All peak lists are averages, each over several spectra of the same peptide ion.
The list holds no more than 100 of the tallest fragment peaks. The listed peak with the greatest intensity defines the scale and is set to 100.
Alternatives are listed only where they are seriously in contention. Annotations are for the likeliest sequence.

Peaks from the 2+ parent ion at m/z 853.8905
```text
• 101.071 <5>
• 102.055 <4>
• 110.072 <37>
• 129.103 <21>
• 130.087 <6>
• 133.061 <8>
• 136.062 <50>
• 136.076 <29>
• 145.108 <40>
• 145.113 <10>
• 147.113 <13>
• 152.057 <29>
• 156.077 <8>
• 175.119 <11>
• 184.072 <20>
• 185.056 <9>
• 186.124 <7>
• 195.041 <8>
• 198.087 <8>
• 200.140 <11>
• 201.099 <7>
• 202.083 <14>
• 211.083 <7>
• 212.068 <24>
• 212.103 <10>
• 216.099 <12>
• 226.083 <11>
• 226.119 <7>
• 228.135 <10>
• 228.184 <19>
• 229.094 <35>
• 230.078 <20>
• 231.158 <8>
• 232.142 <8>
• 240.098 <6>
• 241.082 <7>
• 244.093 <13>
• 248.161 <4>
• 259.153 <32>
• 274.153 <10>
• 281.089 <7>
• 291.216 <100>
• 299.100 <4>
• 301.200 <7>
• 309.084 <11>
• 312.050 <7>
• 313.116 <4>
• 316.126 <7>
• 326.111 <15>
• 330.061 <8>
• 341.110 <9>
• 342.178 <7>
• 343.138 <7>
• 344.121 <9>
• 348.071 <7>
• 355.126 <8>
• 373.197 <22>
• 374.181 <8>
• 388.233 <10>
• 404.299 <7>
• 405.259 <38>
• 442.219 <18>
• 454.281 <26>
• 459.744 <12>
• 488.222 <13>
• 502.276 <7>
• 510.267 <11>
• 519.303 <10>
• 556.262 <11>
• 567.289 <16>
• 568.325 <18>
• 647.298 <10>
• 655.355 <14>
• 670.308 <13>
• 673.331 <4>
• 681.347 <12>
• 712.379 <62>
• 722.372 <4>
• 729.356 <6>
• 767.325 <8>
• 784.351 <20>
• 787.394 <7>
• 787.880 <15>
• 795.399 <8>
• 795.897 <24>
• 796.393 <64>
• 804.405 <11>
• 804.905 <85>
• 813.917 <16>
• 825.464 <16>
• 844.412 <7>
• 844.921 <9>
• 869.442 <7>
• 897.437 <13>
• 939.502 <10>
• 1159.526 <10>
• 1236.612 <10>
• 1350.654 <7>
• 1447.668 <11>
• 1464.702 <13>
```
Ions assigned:
291.216  y1
804.905  precursor-H3PO4++
712.379  y5
145.108  cleaved tag
259.153  b1
136.076  immonium Y
454.281  y2
373.197  b2
784.351  b6-H3PO4
568.325  y3
442.219  b3-H3PO4
825.464  y6
655.355  y4
670.308  b5-H3PO4
897.437  b7-H3PO4
556.262  b4-H3PO4
1236.612  y10-H3PO4
939.502  y7
231.158  a1
1350.654  y11-H3PO4
343.138  int(NNN)
342.178  int(NNI)
Ranked matches:
- (itraq4)-NNS(ph)NNNIGSNYK(itraq4) | very strong, 99%
PTMs: an iTRAQ 4-plex tag on the N-terminus, phosphorylation on S3 and an iTRAQ 4-plex tag on K12
Intensity explained: 37%

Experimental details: Organism of origin: Plasmodium falciparum. Fragmentation technique: HCD.